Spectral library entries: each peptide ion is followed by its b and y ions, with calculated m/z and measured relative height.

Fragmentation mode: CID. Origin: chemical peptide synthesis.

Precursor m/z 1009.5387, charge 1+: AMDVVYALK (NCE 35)
- 318.112 | 7 b3
- 331.234 | 14 y3
- 417.180 | 21 b4
- 494.297 | 92 y4
- 516.249 | 29 b5
- 593.366 | 24 y5
- 679.312 | 45 b6
- 692.434 | 57 y6
- 750.349 | 100 b7
- 807.461 | 16 y7
- 863.433 | 71 b8

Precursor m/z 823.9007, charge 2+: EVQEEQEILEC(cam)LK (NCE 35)
- 260.197 | 2 y2
- 357.177 | 3 b3
- 388.223 | 1 y6^2+
- 420.228 | 45 y3
- 486.219 | 3 b4
- 516.773 | 3 y8^2+
- 549.270 | 100 y4
- 615.262 | 11 b5
- 645.816 | 3 y10^2+
- 662.354 | 93 y5
- 709.845 | 63 y11^2+
- 743.321 | 12 b6
- 759.379 | 4 y12^2+
- 775.438 | 35 y6
- 872.363 | 13 b7
- 904.481 | 38 y7
- 985.447 | 28 b8
- 1032.539 | 44 y8
- 1098.531 | 44 b9
- 1161.582 | 28 y9
- 1227.574 | 27 b10
- 1290.625 | 30 y10
- 1387.605 | 6 b11
- 1418.683 | 5 y11
- 1500.689 | 12 b12

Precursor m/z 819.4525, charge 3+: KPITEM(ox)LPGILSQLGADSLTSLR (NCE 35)
- 288.203 | 4 y2
- 375.235 | 10 y3
- 415.228 | 1 b7^2+
- 440.287 | 2 b4
- 476.283 | 23 y4
- 516.788 | 2 y10^2+
- 548.807 | 4 b10^2+
- 569.329 | 2 b5
- 580.817 | 2 y11^2+
- 589.367 | 16 y5
- 605.349 | 13 b11^2+
- 624.333 | 6 y12^2+
- 648.865 | 8 b12^2+
- 676.399 | 21 y6
- 680.875 | 10 y13^2+
- 712.895 | 27 b13^2+
- 716.365 | 3 b6
- 737.417 | 14 y14^2+
- 765.928 | 9 y15^2+
- 769.437 | 100 b14^2+
- 791.426 | 50 y7
- 797.947 | 34 b15^2+
- 829.449 | 10 b7
- 833.466 | 11 b16^2+
- 862.463 | 22 y8
- 870.996 | 6 y17^2+
- 890.979 | 42 b17^2+
- 919.484 | 91 y9
- 926.502 | 3 b8
- 934.495 | 22 b18^2+
- 944.514 | 4 y18^2+
- 983.523 | 5 b9
- 991.037 | 28 b19^2+
- 1009.035 | 2 y19^2+
- 1032.568 | 25 y10
- 1041.561 | 28 b20^2+
- 1085.077 | 5 b21^2+
- 1096.607 | 7 b10
- 1116.101 | 2 y21^2+
- 1141.619 | 26 b22^2+
- 1160.627 | 5 y11
- 1164.628 | 17 y22^2+
- 1209.691 | 7 b11
- 1247.659 | 5 y12
- 1296.723 | 4 b12
- 1424.782 | 2 b13

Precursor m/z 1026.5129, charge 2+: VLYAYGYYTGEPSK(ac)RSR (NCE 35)
- 376.223 | 6 b3
- 418.252 | 3 y3
- 447.260 | 5 b4
- 479.757 | 2 y8^2+
- 530.281 | 3 y9^2+
- 588.358 | 3 y4
- 610.324 | 4 b5
- 611.812 | 6 y10^2+
- 667.345 | 12 b6
- 675.390 | 2 y5
- 693.344 | 8 y11^2+
- 721.855 | 11 y12^2+
- 772.442 | 100 y6
- 803.386 | 14 y13^2+
- 817.891 | 3 b14^2+
- 830.408 | 11 b7
- 838.905 | 10 y14^2+
- 895.941 | 4 b15^2+
- 901.485 | 2 y7
- 920.437 | 26 y15^2+
- 958.506 | 11 y8
- 976.979 | 5 y16^2+
- 993.472 | 4 b8
- 1059.554 | 6 y9
- 1094.519 | 6 b9
- 1151.541 | 3 b10
- 1222.617 | 6 y10
- 1280.583 | 10 b11
- 1385.681 | 5 y11
- 1442.702 | 6 y12
- 1605.766 | 2 y13
- 1676.803 | 1 y14
- 1790.875 | 2 b15
- 1877.907 | 4 b16

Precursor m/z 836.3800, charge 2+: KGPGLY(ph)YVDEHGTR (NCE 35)
- 276.167 | 1 y2
- 333.188 | 5 y3
- 407.196 | 5 y7^2+
- 430.191 | 1 b7^2+
- 453.282 | 5 b5
- 470.247 | 22 y4
- 537.239 | 4 b9^2+
- 599.290 | 50 y5
- 601.760 | 2 b10^2+
- 610.243 | 4 y9^2+
- 666.785 | 10 y10^2+
- 670.290 | 2 b11^2+
- 695.295 | 7 y11^2+
- 696.312 | 14 b6
- 698.800 | 1 b12^2+
- 714.317 | 20 y6
- 743.822 | 49 y12^2+
- 749.324 | 4 b13^2+
- 772.332 | 100 y13^2+
- 813.385 | 24 y7
- 859.375 | 6 b7
- 958.443 | 4 b8
- 976.448 | 3 y8
- 1073.470 | 47 b9
- 1202.513 | 13 b10
- 1219.478 | 24 y9
- 1332.562 | 5 y10
- 1339.572 | 4 b11
- 1389.583 | 3 y11
- 1396.593 | 2 b12
- 1486.636 | 2 y12
- 1497.641 | 7 b13
- 1543.658 | 2 y13